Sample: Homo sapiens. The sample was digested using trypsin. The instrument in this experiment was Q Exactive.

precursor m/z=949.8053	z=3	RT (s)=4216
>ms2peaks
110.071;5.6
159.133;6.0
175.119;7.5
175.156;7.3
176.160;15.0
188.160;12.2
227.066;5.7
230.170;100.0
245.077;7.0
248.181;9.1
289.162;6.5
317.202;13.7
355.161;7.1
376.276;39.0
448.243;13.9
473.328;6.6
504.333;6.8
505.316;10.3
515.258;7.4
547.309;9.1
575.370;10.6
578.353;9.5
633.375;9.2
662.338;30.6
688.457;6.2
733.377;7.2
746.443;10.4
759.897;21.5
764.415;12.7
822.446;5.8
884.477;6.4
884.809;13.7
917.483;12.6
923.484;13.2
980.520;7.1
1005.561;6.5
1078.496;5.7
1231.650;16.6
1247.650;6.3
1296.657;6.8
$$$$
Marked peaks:
230.170,cleaved tag
317.202,b1
355.161,internal PEQ
376.276,y1
448.243,b2
505.316,y2
547.309,b3
633.375,y3
662.338,b4
733.377,b5
759.897,b10-H3PO4²⁺
764.415,y4
1005.561,y6
1078.496,b8
1231.650,y8
ID: [TMT6plex]-SMVDASEEK[TMT6plex]T[Phospho]PEQIMQEK[TMT6plex]
How sure: probable, 95%
Formula: C109[13C]12H203N25[15N]3O43PS2; Monoisotopic mass: 2846.4051 Da; Bonds covered: 12 of 17; Protein match: Centromere protein H (CENPH, Q9H3R5); Taxon: Homo sapiens; Precursor neutral mass: 2846.394 Da; Stretches of unproven order: S6-E8, K9-T10, P11-E12, Q13-I14